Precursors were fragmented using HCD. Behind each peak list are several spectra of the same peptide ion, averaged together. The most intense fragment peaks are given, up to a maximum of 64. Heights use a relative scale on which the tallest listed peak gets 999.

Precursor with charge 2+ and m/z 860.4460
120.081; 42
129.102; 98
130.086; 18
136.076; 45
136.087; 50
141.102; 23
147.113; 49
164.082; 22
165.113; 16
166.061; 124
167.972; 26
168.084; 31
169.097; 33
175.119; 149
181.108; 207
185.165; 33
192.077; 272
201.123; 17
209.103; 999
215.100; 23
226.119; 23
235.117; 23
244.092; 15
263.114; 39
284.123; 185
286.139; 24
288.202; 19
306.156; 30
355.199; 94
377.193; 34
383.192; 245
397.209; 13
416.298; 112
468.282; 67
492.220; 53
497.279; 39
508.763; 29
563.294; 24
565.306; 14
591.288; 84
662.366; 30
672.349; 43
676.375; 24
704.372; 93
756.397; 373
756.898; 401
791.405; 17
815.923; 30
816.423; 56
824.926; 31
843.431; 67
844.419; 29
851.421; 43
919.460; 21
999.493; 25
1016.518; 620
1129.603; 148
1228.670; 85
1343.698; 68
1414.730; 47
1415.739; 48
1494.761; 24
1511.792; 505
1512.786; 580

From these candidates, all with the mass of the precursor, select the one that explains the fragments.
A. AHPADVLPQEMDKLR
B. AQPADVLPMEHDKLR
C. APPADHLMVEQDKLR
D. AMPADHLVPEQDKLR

Chosen: A (AHPADVLPQEMDKLR). b and y ions with a match: 23 for A, 4 for B, 5 for C and 4 for D.

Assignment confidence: secure
Fragment annotation:
- y1 +R, 175.119
- y2 +L, 288.202
- y3 +K, 416.298
- y5 +MD, 662.366
- y6 +E, 791.405
- y7 +Q, 919.460
- y8 +P, 1016.518
- y8++, 508.763
- y9 +L, 1129.603
- y9++, 565.306
- y10 +V, 1228.670
- y11 +D, 1343.698
- y11++, 672.349
- y12 +A, 1414.730
- y13 +P, 1511.792
- y13++, 756.397
- y14++ +H, 824.926
- b2 +AH, 209.103
- b3 +P, 306.156
- b4 +A, 377.193
- b5 +D, 492.220
- b6 +V, 591.288
- b7 +L, 704.372
- y8-NH3, 999.493
- y13-NH3, 1494.761
- y14-H2O++, 815.923
- a2, 181.108
- a6, 563.294
- a7, 676.375
- internal PA-CO, 141.102
- internal PA, 169.097
- internal DV, 215.100
- internal PQ, 226.119
- internal HP, 235.117
- internal PAD, 284.123
- internal ADV, 286.139
- internal PADV, 383.192
- y13++ iso1, 756.898
- y14-H2O++ iso1, 816.423
- y12 iso1, 1415.739
- y13 iso1, 1512.786